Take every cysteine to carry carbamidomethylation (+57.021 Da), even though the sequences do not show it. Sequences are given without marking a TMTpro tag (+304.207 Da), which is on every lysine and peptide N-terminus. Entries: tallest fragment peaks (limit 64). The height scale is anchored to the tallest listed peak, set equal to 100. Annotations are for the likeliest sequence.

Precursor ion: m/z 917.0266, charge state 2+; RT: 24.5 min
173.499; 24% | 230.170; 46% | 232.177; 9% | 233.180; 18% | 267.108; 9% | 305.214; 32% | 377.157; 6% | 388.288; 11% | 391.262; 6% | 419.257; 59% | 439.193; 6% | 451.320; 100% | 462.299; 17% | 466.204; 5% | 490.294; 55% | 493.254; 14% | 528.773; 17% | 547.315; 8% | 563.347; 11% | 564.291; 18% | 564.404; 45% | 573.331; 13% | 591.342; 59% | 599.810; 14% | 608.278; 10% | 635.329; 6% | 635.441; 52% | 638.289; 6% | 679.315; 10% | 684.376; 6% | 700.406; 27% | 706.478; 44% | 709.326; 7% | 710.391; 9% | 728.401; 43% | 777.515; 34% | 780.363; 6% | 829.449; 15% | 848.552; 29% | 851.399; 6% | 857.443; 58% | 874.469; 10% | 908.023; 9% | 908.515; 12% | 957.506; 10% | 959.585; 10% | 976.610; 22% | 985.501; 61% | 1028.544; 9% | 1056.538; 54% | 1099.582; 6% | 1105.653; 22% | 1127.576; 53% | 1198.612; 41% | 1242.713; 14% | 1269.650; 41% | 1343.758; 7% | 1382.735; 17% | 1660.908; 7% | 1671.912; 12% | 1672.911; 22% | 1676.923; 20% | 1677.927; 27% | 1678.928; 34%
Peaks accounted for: 451.320 = y1+ +K, 564.404 = y2+ +L, 635.441 = y3+ +A, 706.478 = y4+ +A, 777.515 = y5+ +A, 848.552 = y6+ +A, 976.610 = y7+ +Q, 1105.653 = y8+ +E, 1242.713 = y9+ +H, 1343.758 = y10+ +T, 419.257 = b1+ +N, 490.294 = b2+ +A, 591.342 = b3+ +T, 728.401 = b4+ +H, 857.443 = b5+ +E, 985.501 = b6+ +Q, 493.254 = b6++, 1056.538 = b7+ +A, 528.773 = b7++, 1127.576 = b8+ +A, 564.291 = b8++, 1198.612 = b9+ +A, 599.810 = b9++, 1269.650 = b10+ +A, 635.329 = b10++, 1382.735 = b11+ +L, 959.585 = y7-NH3+, 573.331 = b3-H2O+, 710.391 = b4-H2O+, 391.262 = a1+, 462.299 = a2+, 563.347 = a3+, 700.406 = a4+, 829.449 = a5+, 957.506 = a6+, 1028.544 = a7+, 1099.582 = a8+, 908.023 = precursor-H2O++, 908.515 = precursor-NH3++, 267.108 = internal HE, 439.193 = internal ATHE, 466.204 = internal HEQA, 305.214 = tag ion
Likeliest peptide: NATHEQAAAALK
Reliability: 0.99
Elemental formula: C67[13C]14H135N19[15N]4O24 | Theoretical neutral mass: 1832.0401 Da | Matched intensity: 80% | Bond coverage: 11 of 11 | From protein: Disks large homolog 3 (Dlg3, Q62936) | Protein positions: 460-471 | Species: Rattus norvegicus

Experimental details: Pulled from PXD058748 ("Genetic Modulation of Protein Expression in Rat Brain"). The biological material was derived from Rattus norvegicus. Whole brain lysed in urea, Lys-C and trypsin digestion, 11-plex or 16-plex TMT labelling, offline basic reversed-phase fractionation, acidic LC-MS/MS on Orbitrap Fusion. The peptides come from proteins digested with trypsin. The fragmentation method was HCD, and the measurements were made on Orbitrap Fusion.